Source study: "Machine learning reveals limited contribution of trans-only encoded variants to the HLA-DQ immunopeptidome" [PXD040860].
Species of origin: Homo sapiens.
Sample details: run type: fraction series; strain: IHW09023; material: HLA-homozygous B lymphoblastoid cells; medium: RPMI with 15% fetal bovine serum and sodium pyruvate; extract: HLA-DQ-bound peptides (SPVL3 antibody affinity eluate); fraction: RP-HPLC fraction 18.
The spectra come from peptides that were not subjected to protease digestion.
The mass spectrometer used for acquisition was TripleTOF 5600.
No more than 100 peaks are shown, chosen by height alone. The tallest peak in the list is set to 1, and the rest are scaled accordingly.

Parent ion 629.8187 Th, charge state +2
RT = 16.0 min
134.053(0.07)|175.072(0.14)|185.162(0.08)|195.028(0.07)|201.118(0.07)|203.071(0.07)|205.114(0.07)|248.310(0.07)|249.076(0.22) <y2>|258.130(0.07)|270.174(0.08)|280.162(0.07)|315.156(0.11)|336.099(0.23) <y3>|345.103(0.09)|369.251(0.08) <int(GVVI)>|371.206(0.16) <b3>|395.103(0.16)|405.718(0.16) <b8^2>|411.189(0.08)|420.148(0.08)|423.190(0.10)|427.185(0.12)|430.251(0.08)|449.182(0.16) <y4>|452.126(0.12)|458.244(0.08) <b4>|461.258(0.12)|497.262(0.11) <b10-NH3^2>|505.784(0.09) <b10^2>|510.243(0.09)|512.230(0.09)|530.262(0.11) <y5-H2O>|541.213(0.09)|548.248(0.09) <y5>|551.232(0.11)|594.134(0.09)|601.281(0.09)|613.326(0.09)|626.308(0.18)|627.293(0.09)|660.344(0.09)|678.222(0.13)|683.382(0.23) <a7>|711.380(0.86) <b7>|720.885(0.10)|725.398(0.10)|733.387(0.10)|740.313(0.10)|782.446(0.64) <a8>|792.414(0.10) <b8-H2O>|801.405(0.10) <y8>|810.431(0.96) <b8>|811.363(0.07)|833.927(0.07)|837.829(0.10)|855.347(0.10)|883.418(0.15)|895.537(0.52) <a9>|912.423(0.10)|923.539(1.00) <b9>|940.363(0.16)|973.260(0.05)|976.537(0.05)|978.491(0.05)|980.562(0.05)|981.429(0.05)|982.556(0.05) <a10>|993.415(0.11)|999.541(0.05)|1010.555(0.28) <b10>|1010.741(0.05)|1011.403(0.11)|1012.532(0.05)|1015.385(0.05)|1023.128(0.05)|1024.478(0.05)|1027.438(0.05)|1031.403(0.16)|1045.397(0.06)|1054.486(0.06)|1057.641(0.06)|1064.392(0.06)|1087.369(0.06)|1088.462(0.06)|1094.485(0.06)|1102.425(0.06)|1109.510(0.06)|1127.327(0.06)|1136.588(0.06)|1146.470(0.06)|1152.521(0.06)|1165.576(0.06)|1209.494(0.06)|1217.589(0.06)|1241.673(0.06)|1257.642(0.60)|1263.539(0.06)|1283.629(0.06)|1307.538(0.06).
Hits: {"[Acetyl]-ATRSPGVVISDD": 0.99}
Mods: acetylation on the N-terminus; Cleavages seen: 6 of 11; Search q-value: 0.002; Protein match: Hypoxanthine-guanine phosphoribosyltransferase (HPRT1, P00492); Location: 2-13; Measured neutral mass: 1257.623 Da; Residues the ladder does not order: A1-R3, P5-V7